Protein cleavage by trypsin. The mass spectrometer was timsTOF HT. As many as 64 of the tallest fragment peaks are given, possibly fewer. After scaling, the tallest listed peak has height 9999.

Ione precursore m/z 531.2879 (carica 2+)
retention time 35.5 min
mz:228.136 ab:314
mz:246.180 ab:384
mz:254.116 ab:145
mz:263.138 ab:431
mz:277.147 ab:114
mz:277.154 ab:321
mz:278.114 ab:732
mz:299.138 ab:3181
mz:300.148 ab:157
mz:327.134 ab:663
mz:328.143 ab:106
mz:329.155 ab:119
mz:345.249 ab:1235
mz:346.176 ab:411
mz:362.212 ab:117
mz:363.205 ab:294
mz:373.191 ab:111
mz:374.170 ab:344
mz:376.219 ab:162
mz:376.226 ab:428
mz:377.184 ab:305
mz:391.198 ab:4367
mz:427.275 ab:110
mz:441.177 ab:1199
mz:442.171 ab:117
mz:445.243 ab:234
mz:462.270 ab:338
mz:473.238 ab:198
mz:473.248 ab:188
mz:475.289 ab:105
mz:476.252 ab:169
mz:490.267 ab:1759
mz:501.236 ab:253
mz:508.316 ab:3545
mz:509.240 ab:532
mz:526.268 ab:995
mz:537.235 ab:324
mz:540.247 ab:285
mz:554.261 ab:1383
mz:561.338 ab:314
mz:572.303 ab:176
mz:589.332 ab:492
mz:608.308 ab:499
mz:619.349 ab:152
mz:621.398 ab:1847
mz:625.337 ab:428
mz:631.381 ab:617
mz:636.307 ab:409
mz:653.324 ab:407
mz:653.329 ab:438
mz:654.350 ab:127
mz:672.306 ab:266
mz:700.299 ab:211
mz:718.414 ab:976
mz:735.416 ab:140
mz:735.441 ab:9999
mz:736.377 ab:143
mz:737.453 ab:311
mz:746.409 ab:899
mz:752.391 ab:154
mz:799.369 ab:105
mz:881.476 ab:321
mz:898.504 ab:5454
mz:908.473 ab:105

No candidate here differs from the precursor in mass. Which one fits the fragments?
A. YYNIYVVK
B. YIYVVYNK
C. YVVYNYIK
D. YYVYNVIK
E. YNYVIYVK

(A)
b and y ions that find a matching peak: 9 for A, 2 for B, 3 for C, 3 for D and 7 for E.

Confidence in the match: high
Peak assignments:
mz,ion
228.136,internal NI
246.180,y2
263.138,internal YV
277.154,internal IY
278.114,internal YN
299.138,a2
327.134,b2
345.249,y3
376.226,internal IYV
391.198,internal YNI
441.177,b3
475.289,internal IYVV
490.267,internal NIYV
508.316,y4
526.268,a4
537.235,b4-NH3
554.261,b4
621.398,y5
700.299,b5-NH3
718.414,y6-NH3
735.441,y6
799.369,b6-NH3
881.476,y7-NH3
898.504,y7